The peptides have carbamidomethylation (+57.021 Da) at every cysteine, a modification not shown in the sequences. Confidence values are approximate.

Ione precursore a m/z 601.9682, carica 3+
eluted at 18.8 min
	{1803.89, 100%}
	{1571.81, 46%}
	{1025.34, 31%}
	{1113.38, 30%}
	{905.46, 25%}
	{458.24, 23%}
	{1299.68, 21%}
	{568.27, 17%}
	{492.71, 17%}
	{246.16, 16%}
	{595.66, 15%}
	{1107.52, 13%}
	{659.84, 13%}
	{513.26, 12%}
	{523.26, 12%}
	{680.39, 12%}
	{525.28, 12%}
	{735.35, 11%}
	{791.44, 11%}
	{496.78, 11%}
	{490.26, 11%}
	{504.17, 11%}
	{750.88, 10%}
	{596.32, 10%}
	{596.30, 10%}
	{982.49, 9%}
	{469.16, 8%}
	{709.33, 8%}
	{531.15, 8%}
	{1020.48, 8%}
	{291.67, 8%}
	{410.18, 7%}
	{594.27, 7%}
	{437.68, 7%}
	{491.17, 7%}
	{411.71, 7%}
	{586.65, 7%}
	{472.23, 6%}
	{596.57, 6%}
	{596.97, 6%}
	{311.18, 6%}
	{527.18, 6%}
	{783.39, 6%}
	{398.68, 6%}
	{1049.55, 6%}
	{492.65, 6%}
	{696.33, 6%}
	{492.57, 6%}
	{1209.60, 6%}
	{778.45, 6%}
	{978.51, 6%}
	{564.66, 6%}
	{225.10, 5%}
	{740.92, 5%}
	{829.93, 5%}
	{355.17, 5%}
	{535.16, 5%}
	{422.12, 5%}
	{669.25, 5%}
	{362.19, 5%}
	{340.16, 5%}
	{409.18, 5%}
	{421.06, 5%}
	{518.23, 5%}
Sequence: TMAGSGHIAGVINHPDAR
P(correct): 99%
Theoretical neutral mass: 1802.8846 Da
Mass error: -1.0 ppm
Matched intensity: 38%
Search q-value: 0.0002
Protein match: Poly(3-hydroxyalkanoate) polymerase (CCNA_01444, A0A0H3C9D4)
Protein positions: 584-601
Measured neutral mass: 1802.883 Da
Order not fixed by the main ion series: T1-M2, G4-G6, H7-I8, G10-V11, P15-D16, A17-R18
Peak assignments:
y2: 246.16
y6 2+: 355.17
y7 2+: 411.71
y4: 458.24
y10 2+: 525.28
precursor-NH3 3+: 596.30
y6: 709.33
y15 2+: 750.88
y9: 978.51
b11: 982.49
y10: 1049.55
b13: 1209.60
y12: 1299.68
y16: 1571.81
precursor: 1803.89

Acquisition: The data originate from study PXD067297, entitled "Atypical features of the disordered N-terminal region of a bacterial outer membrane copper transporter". The sample was sourced from Caulobacter vibrioides NA1000. Recorded for this sample: strain: NA1000; medium: PYE. Proteins were digested with trypsin. Analysis was carried out on timsTOF Pro.